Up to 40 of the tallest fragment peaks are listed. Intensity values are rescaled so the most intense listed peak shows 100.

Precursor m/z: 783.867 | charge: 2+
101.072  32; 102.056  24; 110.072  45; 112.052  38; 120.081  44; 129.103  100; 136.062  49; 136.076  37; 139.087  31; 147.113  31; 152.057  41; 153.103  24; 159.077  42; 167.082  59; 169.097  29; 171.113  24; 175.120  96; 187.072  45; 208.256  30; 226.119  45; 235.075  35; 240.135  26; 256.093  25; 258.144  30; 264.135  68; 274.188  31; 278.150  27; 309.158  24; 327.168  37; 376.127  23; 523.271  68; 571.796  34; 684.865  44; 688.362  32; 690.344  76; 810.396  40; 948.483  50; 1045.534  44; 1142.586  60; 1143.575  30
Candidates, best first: {"KES[+79.9663]PPPYPSVTER": "99%"}
Modifications: phosphorylation on S3
Molecular formula: C66H104N17O25P
Monoisotopic mass: 1565.7127 Da
Protein match: Ser/arg-related nuclear matrix protein (NCU03758, Q1K7B6)
Protein positions: 452-464
Peaks accounted for: 102.056 is immonium E | 136.076 is immonium Y | 175.120 is y1 | 240.135 is b2-H2O | 258.144 is b2 | 327.168 is b3-H3PO4 | 523.271 is y9++ | 571.796 is y10++ | 688.362 is y6 | 948.483 is y8 | 1045.534 is y9 | 1142.586 is y10

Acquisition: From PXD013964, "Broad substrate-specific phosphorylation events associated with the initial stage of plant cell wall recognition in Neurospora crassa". Biological source: Neurospora crassa. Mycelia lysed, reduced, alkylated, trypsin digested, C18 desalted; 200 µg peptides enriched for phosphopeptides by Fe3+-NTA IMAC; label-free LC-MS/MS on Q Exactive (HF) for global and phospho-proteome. Digest: trypsin.